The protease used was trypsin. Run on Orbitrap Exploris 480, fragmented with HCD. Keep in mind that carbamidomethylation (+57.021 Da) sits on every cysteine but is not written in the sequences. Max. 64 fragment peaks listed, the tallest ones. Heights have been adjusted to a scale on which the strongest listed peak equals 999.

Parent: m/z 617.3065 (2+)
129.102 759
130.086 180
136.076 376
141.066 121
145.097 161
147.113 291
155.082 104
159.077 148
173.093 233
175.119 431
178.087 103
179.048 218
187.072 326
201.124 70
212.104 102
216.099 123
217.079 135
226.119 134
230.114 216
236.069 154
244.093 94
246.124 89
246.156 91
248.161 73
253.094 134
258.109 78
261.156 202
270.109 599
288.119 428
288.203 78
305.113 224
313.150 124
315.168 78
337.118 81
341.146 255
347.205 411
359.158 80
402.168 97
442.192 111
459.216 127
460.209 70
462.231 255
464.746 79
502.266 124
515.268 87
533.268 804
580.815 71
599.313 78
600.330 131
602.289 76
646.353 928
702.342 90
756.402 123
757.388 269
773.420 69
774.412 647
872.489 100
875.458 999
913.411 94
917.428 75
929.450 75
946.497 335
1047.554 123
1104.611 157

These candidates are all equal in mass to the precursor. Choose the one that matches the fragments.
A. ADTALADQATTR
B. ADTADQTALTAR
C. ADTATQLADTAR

Best fit: C
Totals of matched b and y ions: 7 for A, 9 for B and 14 for C.

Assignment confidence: 0.99
Peak labels: 145.097 int. TA-CO; 155.082 int. TA-H2O; 159.077 a2; 173.093 int. TA; 175.119 y1; 187.072 b2; 212.104 int. TQ-H2O; 230.114 int. TQ; 246.156 y2; 270.109 b3-H2O; 288.119 b3; 315.168 y6-NH3++; 341.146 b4-H2O; 347.205 y3; 359.158 b4; 442.192 b5-H2O; 460.209 b5; 462.231 y4; 464.746 y9-H2O++; 515.268 y10-H2O++; 533.268 y5; 646.353 y6; 756.402 y7-H2O; 757.388 y7-NH3; 774.412 y7; 875.458 y8; 946.497 y9; 1047.554 y10